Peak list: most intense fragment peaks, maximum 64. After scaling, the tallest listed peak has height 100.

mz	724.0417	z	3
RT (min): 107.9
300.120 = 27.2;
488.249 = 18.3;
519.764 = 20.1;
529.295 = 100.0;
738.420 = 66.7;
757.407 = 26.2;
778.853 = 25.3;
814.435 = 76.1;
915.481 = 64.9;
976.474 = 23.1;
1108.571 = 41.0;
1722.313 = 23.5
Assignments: 529.295 = y5; 757.407 = y7; 814.435 = y8; 915.481 = y9; 738.420 = b7; 1108.571 = b11; 300.120 = int. PSD
Rank 1: NGPLKDIPSDAFTGLDPLGDK (0.90)
Modified residues: none; Calculated monoisotopic mass: 2169.0954 Da; Intensity explained: 78%; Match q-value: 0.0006; Protein match: Disabled homolog 2 (Dab2, P98078); Order taken from the database: N1-I7, P8-A11, L15-D16, P17-K21

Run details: The origin of the sample is Mus musculus. Digestion of the proteins employed trypsin. MS/MS on Orbitrap Exploris 480, fragmentation by HCD.